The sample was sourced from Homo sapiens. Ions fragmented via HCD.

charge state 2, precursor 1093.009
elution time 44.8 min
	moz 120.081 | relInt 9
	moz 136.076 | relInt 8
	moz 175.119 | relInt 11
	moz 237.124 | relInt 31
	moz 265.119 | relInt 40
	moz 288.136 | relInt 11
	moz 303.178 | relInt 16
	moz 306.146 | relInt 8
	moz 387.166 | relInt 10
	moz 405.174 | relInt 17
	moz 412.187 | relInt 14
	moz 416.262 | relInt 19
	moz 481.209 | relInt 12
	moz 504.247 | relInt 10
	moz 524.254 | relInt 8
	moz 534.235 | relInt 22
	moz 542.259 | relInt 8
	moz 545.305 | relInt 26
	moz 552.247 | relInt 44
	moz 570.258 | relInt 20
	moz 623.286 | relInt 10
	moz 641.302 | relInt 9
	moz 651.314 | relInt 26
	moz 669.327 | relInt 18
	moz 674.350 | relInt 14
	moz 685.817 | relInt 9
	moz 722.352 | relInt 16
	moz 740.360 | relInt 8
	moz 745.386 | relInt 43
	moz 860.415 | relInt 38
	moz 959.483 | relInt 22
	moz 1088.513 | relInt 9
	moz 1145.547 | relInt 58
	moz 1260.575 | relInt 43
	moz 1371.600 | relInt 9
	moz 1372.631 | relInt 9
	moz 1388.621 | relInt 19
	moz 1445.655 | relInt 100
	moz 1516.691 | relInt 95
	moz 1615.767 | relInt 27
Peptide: TYFSAVAGQDGEVDAEELQR (very high, 99%)
Modified residues: none
Calculated mass: 2183.9971 Da
Protein: Grancalcin (GCA, P28676)
Protein positions: 56-75
Neutral mass: 2184.003 Da
Labelled peaks:
	moz 120.081 | relInt 9 | id imm F
	moz 136.076 | relInt 8 | id imm Y
	moz 175.119 | relInt 11 | id y1
	moz 237.124 | relInt 31 | id a2
	moz 265.119 | relInt 40 | id b2
	moz 288.136 | relInt 11 | id int(FSA-H2O)
	moz 303.178 | relInt 16 | id y2
	moz 306.146 | relInt 8 | id int(FSA)
	moz 387.166 | relInt 10 | id ?
	moz 405.174 | relInt 17 | id ?
	moz 412.187 | relInt 14 | id b3
	moz 416.262 | relInt 19 | id y3
	moz 481.209 | relInt 12 | id b4-H2O
	moz 504.247 | relInt 10 | id ?
	moz 524.254 | relInt 8 | id ?
	moz 534.235 | relInt 22 | id ?
	moz 542.259 | relInt 8 | id a5
	moz 545.305 | relInt 26 | id y4
	moz 552.247 | relInt 44 | id b5-H2O
	moz 570.258 | relInt 20 | id b5
	moz 623.286 | relInt 10 | id ?
	moz 641.302 | relInt 9 | id ?
	moz 651.314 | relInt 26 | id b6-H2O
	moz 669.327 | relInt 18 | id b6
	moz 674.350 | relInt 14 | id y5
	moz 685.817 | relInt 9 | id y12-H2O++
	moz 722.352 | relInt 16 | id b7-H2O
	moz 740.360 | relInt 8 | id b7
	moz 745.386 | relInt 43 | id y6
	moz 860.415 | relInt 38 | id y7
	moz 959.483 | relInt 22 | id y8
	moz 1088.513 | relInt 9 | id ?
	moz 1145.547 | relInt 58 | id y10
	moz 1260.575 | relInt 43 | id y11
	moz 1371.600 | relInt 9 | id y12-NH3
	moz 1372.631 | relInt 9 | id ?
	moz 1388.621 | relInt 19 | id y12
	moz 1445.655 | relInt 100 | id y13
	moz 1516.691 | relInt 95 | id y14
	moz 1615.767 | relInt 27 | id y15